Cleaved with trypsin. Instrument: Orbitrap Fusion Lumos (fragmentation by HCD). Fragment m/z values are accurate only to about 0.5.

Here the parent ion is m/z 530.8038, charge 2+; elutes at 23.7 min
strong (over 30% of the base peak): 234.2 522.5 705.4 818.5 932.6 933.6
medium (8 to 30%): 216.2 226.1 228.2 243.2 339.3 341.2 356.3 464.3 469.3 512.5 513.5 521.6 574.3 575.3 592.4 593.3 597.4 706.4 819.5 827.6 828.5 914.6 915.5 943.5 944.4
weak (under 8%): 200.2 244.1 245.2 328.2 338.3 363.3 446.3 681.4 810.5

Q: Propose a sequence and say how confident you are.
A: KNILQTESK, 99%

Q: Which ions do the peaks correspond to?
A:
y2	234.2
y3	363.3
y4	464.3
y5	592.4
y6	705.4
y7	818.5
y8	932.6
b2	243.2
b3	356.3
b4	469.3
b5	597.4
b7	827.6
b8	914.6
y2-H2O	216.2
y4-H2O	446.3
y5-H2O	574.3
y5-NH3	575.3
y8-NH3	915.5
b2-NH3	226.1
b3-H2O	338.3
b3-NH3	339.3
b6-NH3	681.4
b7-NH3	810.5
a3	328.2
y5 M+1	593.3
y6 M+1	706.4
y7 M+1	819.5
b7 M+1	828.5
y8 M+1	933.6

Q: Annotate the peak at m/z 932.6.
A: m/z 932.6: y8, the last 8 residues (NILQTESK), charge 1+.

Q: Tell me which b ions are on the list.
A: b2, b3, b4, b5, b7 and b8.